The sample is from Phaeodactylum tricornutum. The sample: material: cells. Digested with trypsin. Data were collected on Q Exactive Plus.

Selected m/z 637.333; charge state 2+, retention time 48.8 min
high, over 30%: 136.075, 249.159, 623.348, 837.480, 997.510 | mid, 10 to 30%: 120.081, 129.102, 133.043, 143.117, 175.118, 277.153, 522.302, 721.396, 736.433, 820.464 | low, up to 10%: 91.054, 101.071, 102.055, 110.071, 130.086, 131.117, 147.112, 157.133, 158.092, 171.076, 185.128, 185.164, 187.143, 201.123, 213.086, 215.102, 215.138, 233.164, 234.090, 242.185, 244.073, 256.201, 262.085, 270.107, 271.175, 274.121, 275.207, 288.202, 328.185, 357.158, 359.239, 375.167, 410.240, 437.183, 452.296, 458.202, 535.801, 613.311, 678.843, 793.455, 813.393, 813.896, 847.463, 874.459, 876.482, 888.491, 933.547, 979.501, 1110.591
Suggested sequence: YLC(cam)TLTYAIR 99%
Mods: carbamidomethylation on C3; Share of listed intensity explained: 73%; Protein: ABC transporter domain-containing protein (PHATRDRAFT_31433, B7FRB6); Organism: Phaeodactylum tricornutum; Neutral mass: 1272.651 Da
What each peak is: {"immonium C(cam)": 133.043, "immonium Y": 136.075, "internal-AI-CO": 157.133, "y1-NH3": 158.092, "y1": 175.118, "internal-AI": 185.128, "internal-TL-CO": 187.143, "internal-TL": 215.138, "internal-C(cam)T-CO": 234.090, "internal-C(cam)T-H2O": 244.073, "a2": 249.159, "internal-C(cam)T": 262.085, "y2-NH3": 271.175, "internal-LC(cam)": 274.121, "b2": 277.153, "y2": 288.202, "internal-LC(cam)T-H2O": 357.158, "y3": 359.239, "internal-LC(cam)T": 375.167, "y7-H2O^2+": 410.240, "b3": 437.183, "y4": 522.302, "y5": 623.348, "y6": 736.433, "y7": 837.480, "y8-H2O": 979.501, "y8": 997.510, "y9": 1110.591}
Another precursor seems to contribute: RPVVPGDVLVMEVEIKK, 3+, precursor 636.70. Ions: y1 147.112, y2 275.207, b4 452.296, b7 721.396, b8 820.464, y7 876.482, b9 933.547